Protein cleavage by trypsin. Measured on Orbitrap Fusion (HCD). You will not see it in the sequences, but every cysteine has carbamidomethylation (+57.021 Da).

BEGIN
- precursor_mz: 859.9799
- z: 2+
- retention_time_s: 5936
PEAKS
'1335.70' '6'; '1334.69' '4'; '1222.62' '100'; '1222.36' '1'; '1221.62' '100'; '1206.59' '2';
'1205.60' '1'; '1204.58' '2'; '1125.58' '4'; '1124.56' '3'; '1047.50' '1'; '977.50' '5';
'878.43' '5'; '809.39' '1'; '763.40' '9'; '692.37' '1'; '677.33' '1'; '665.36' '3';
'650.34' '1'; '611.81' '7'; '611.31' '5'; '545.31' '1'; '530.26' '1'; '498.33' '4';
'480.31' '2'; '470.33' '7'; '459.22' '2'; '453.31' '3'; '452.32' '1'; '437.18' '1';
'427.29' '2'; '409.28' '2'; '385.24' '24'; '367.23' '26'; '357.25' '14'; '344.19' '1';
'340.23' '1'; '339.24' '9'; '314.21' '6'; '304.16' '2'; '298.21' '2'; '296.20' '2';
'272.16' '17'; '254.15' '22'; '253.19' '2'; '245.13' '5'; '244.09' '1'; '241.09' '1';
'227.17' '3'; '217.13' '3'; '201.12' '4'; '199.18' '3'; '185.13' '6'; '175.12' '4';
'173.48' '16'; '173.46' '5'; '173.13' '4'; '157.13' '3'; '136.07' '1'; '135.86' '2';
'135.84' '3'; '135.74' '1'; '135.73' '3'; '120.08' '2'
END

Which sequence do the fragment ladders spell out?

Precursor: m/z 859.9799; charge: 2+; neutral mass: 1717.945 Da.

From a start of water plus a proton (19.018), the y ions read from the C-terminal end:
y1 175.12: +156.10 = R
y2 304.16: +129.04 = E
y? 692.37: +388.21 = an unread stretch
y? 763.40: +71.03 = A
y? 878.43: +115.03 = D
y? 977.50: +99.07 = V
y? 1124.56: +147.06 = F
y? 1221.62: +97.06 = P
y? 1334.69: +113.07 = L/I
Taking the last y ion from MH+ leaves 384.26 = an unread stretch

b series, N-terminal residue first, counted from a proton (1.007):
b2 185.13: +184.12 = a gap that may be A + L/I (this step gives no order)
b3 272.16: +87.03 = S
b4 385.24: +113.08 = L/I
b5 498.33: +113.09 = L/I

Sequence with mass gaps: {184.12}SLLPFVDA{388.21}ER. Mass does not tell L from I, so L stands for either.

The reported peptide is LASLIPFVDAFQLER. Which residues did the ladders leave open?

184.12 = LA (calculated 184.121)
388.21 = FQL (calculated 388.211)
Its calculated mass is 1717.940 Da, and the precursor gives 1717.945.

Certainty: firm
Peaks accounted for: 175.12 (y1), 304.16 (y2), 692.37 (y5), 763.40 (y6), 878.43 (y7), 977.50 (y8), 1124.56 (y9), 1221.62 (y10), 611.31 (y10 2+), 1334.69 (y11), 185.13 (b2), 272.16 (b3), 385.24 (b4), 498.33 (b5), 1204.58 (y10-NH3), 254.15 (b3-H2O), 367.23 (b4-H2O), 480.31 (b5-H2O), 157.13 (a2), 357.25 (a4), 470.33 (a5), 173.13 (int. SL-CO), 199.18 (int. LI-CO), 201.12 (int. SL), 217.13 (int. PF-CO), 227.17 (int. LI), 245.13 (int. PF), 296.20 (int. SLI-H2O), 314.21 (int. SLI), 344.19 (int. PFV), 459.22 (int. PFVD), 530.26 (int. PFVDA), 677.33 (int. PFVDAF), 120.08 (imm F), 1125.58 (y9 M+1), 1222.62 (y10 M+1), 1335.70 (y11 M+1)